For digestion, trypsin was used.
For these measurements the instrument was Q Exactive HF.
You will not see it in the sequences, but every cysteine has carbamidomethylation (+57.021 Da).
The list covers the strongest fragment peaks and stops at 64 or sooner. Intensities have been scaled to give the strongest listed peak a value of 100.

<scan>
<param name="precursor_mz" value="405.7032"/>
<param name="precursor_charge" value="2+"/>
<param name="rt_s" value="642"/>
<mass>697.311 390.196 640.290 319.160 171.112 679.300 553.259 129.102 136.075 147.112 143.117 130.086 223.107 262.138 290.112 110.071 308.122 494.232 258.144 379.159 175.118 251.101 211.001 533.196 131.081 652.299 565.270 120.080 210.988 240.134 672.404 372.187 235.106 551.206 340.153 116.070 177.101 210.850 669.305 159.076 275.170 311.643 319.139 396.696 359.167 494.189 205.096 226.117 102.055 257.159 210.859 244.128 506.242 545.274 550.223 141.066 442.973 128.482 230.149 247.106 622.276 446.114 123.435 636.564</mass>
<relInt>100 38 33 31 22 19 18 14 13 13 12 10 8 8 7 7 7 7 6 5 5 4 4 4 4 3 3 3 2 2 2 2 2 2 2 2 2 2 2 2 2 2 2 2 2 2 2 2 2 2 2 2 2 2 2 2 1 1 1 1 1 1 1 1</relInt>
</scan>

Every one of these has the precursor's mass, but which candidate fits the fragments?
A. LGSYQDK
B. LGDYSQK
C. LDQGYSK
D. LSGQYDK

Result: A, LGSYQDK. Tally of matched b and y ions: 8 for A, 5 for B, 2 for C and 5 for D.

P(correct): 99%
Peak labels: 129.102 -> y1-H2O; 130.086 -> y1-NH3; 136.075 -> Y immonium; 143.117 -> a2; 147.112 -> y1; 171.112 -> b2; 223.107 -> int(SY-CO); 230.149 -> a3; 240.134 -> b3-H2O; 244.128 -> y2-H2O; 251.101 -> int(SY); 258.144 -> b3; 262.138 -> y2; 290.112 -> int(GSY-H2O); 308.122 -> int(GSY); 311.643 -> y5-H2O^2; 340.153 -> y6-H2O^2; 372.187 -> y3-H2O; 379.159 -> int(SYQ); 390.196 -> y3; 396.696 -> precursor-H2O^2; 494.189 -> int(SYQD); 553.259 -> y4; 622.276 -> y5-H2O; 640.290 -> y5; 679.300 -> y6-H2O; 697.311 -> y6